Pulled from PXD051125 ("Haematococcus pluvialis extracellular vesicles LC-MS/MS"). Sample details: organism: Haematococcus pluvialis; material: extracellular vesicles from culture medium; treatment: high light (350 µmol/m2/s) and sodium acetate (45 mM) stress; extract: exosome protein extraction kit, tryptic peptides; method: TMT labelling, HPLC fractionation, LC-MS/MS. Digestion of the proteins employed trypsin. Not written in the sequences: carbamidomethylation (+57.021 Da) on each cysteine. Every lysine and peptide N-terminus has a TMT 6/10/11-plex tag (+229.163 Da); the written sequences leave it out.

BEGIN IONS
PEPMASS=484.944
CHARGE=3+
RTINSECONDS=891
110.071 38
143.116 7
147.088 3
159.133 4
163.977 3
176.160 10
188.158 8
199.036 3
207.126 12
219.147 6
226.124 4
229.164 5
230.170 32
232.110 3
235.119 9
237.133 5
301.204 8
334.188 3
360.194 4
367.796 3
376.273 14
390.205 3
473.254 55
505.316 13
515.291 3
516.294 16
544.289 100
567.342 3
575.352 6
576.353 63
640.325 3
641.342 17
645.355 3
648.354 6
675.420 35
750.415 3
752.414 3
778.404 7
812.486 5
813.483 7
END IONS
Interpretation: AGDAPHVAEK
Estimated confidence: 0.99
Other contenders: nothing close
Modifications: only the fixed ones
Formula: C58[13C]8H107N15[15N]2O19
Calculated monoisotopic mass: 1451.8138 Da
Share of listed intensity explained: 78%
Bonds covered: 8 of 9
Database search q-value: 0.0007
Source protein: TPT domain-containing protein (HaLaN_02868, A0A699YM47)
Precursor neutral mass: 1451.810 Da
Order taken from the database: G2-D3
Ion assignments: 376.273: y1 +K; 505.316: y2 +E; 576.353: y3 +A; 675.420: y4 +V; 812.486: y5 +H; 301.204: b1 +A; 473.254: b3 +GD; 544.289: b4 +A; 641.342: b5 +P; 778.404: b6 +H; 516.294: a4; 235.119: int(PH); 237.133: int(HV); 334.188: int(PHV); 110.071: imm. H; 230.170: cleaved tag